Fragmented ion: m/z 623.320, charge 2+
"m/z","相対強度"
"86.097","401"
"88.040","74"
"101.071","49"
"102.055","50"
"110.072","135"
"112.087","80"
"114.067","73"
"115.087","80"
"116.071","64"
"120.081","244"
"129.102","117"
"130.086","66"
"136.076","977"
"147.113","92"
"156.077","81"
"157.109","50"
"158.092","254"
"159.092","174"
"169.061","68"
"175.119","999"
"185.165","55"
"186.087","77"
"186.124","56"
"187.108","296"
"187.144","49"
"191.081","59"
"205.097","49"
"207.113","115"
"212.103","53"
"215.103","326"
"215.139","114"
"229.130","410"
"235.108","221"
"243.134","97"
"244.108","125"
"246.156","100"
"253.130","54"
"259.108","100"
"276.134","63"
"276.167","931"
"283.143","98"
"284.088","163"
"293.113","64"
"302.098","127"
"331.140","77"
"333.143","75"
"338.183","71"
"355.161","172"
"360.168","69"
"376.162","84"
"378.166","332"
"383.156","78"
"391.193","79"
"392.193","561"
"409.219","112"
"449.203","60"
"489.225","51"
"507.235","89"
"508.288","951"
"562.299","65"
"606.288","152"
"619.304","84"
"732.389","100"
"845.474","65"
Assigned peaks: {"175.119": "y1", "276.167": "y2", "391.193": "y3", "619.304": "y5", "732.389": "y6", "845.474": "y7", "302.098": "b3", "157.109": "y1-18", "158.092": "y1-17", "169.061": "b2-18", "284.088": "b3-18", "383.156": "b4-18", "102.055": "a1", "86.097": "imm(L/I)", "88.040": "imm(D)", "112.087": "imm(R-17)"}
Candidate sequences:
- EGDVLLVEN(deam)TR	99%
Calculated mass: 1244.6248 Da | Explained intensity: 32% | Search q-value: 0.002 | Neutral mass: 1244.625 Da

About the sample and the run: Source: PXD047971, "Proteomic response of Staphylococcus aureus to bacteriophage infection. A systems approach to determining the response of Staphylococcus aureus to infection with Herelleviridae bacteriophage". The sample originates from Staphylococcus aureus. The sample: strain: SA191REV (sequence type 239); material: cells; medium: LB. Enzymatic digestion was performed using trypsin. Measurements were performed with Q Exactive HF as the instrument.